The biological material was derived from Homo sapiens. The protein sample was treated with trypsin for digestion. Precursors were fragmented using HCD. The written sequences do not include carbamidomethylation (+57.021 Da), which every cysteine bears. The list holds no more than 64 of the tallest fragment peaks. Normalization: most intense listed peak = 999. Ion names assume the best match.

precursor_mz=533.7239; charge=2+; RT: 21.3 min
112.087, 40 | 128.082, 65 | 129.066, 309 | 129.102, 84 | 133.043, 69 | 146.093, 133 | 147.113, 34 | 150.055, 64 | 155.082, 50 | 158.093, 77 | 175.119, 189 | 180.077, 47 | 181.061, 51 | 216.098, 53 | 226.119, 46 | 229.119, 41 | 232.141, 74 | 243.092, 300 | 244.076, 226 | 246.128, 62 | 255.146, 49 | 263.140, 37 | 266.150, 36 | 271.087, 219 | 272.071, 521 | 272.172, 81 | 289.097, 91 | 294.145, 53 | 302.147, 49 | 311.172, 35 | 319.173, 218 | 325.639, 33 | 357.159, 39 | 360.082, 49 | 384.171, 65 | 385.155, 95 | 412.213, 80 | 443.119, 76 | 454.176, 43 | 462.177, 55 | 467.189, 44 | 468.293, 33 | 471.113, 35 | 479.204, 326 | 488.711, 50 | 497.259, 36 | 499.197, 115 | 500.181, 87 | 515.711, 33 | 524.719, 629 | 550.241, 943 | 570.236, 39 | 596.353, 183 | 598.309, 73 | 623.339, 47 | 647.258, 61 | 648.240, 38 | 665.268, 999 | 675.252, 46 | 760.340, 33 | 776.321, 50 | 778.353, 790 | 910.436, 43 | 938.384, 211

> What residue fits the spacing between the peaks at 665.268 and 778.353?
A difference of 113.085 is observed; it matches leucine or isoleucine (L/I), residue mass 113.084.

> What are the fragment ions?
  112.087 immonium R-NH3
  133.043 immonium C(cam)
  158.093 y1-NH3
  175.119 y1
  229.119 internal LN(deam)
  232.141 y2
  271.087 b2-H2O
  272.071 b2-NH3
  289.097 b2
  302.147 y3-NH3
  319.173 y3
  384.171 b3-H2O
  385.155 b3-NH3
  462.177 y4-NH3
  479.204 y4
  499.197 b4-H2O
  500.181 b4-NH3
  524.719 parent-H2O²⁺
  550.241 y5
  570.236 b5-H2O
  647.258 y6-H2O
  648.240 y6-NH3
  665.268 y6
  760.340 y7-H2O
  778.353 y7
  938.384 y8

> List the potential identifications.
QCLN(deam)ACSGR
Match confidence: 0.99